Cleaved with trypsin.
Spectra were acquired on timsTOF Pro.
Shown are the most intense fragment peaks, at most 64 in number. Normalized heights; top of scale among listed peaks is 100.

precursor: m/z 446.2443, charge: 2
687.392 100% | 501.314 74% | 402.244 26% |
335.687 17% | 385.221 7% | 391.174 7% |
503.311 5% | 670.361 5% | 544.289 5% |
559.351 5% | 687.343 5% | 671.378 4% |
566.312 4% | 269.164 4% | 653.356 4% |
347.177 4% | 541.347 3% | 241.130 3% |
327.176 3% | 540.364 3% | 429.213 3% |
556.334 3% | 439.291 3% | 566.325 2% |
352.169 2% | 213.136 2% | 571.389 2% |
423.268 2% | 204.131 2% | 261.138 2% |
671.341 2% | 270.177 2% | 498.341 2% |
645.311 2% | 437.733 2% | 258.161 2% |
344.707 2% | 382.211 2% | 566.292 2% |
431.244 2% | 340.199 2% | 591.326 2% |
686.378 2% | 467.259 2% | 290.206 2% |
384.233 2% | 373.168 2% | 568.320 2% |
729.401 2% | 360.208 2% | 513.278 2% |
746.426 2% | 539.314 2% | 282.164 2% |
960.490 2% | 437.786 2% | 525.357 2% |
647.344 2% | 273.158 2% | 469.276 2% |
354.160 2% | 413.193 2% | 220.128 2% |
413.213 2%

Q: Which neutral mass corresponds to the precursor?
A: Using (m/z − 1.00728) × 2, the mass is 890.474 Da.

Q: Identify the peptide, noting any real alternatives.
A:
  GFWVNIR: 95%

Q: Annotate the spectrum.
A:
ion	m/z
y5-NH3^2+	335.69
b3-H2O	373.17
y3-H2O	384.23
y3-NH3	385.22
b3	391.17
y3	402.24
p-NH3^2+	437.73
y4	501.31
y5-NH3	670.36
y5	687.39

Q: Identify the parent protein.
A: RagB/SusD family nutrient uptake outer membrane protein (KSU80_10255, A0AB35C7N0), residues 379 to 385 (not unique: other genes encoding it, 5).

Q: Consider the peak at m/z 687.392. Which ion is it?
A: m/z 687.392 is labelled y5, which refers to the last 5 residues (WVNIR), charge 1+.